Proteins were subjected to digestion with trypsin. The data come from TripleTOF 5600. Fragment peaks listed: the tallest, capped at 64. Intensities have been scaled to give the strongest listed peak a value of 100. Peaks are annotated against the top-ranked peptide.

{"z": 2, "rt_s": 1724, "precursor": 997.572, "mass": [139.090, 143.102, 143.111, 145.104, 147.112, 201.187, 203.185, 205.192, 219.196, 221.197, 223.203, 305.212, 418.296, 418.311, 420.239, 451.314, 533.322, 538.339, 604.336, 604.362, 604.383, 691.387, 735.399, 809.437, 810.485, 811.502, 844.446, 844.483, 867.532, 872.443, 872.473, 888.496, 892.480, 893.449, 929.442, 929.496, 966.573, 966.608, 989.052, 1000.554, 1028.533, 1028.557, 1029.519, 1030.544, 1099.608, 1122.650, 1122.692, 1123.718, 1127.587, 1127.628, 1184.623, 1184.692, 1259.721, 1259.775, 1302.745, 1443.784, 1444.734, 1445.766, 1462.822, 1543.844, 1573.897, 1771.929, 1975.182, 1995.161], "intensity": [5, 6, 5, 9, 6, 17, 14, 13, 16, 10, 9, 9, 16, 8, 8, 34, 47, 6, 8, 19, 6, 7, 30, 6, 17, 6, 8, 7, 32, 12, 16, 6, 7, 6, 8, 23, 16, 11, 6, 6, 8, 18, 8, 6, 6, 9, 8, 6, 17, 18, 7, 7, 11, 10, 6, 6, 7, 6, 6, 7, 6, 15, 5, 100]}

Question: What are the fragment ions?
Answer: 451.314 is y(1) +K(itraq8) | 867.532 is y(5) | 966.608 is y(6) +V | 1122.692 is y(8) +GV | 1259.721 is y(9) +H | 418.296 is b(1) +(itraq8)-I | 533.322 is b(2) +D | 604.362 is b(3) +A | 735.399 is b(4) +M | 872.473 is b(5) +H | 929.496 is b(6) +G | 1028.557 is b(7) +V | 1127.628 is b(8) +V | 1184.623 is b(9) +G | 1444.734 is b(11) +PY | 1543.844 is b(12) +V | 1000.554 is a(7) | 989.052 is precursor-NH3^2 | 305.212 is intact tag

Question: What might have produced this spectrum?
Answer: (itraq8)-IDAMHGVVGPYVK(itraq8), very high

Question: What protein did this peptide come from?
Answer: Phosphoglucomutase 1 (PGM1, A0ABI7YEA0), residues 240 to 252.

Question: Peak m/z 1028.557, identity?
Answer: m/z 1028.557 = b(7); the first 7 residues (IDAMHGV), charge 1+.

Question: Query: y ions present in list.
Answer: y1, y5, y6, y8 and y9.